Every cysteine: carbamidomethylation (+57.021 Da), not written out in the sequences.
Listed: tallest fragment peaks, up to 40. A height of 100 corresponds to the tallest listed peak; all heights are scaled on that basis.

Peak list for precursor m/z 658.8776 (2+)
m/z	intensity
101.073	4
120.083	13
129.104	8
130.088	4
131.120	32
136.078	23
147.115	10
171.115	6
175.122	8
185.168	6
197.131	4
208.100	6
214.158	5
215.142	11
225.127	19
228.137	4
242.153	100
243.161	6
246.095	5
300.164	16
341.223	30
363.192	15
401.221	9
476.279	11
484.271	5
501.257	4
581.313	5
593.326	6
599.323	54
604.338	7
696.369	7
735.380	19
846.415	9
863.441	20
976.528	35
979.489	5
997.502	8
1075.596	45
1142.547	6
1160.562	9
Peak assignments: b2 = 242.15 | y9 = 1075.60 | y8 = 976.53 | b3 = 341.22 | y7 = 863.44 | b2-NH3 = 225.13 | y6 = 735.38 | y3 = 363.19 | y4 = 476.28 | y1 = 147.12 | y7-NH3 = 846.42 | y1-H2O = 129.10 | y5 = 604.34 | y10-H2O++ = 593.33 | a2 = 214.16 | y1-NH3 = 130.09 | Imm-Q = 101.07 | internal LQMQ = 501.26 | internal QV = 228.14
ID: LQVLQMQISEK
Chance of being right: 0.99
Theoretical neutral mass: 1315.7170 Da
Precursor mass error: +18.0 ppm
Bonds covered: 8 of 10
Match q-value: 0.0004
Residues the ladder does not order: L1-Q2, S9-E10

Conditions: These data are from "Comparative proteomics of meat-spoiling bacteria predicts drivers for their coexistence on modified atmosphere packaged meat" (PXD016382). The sample: material: bacterial cells; medium: meat simulation medium; time: exponential growth phase. The digesting enzyme was trypsin. The instrument was Q Exactive HF-X, and the fragmentation method was HCD.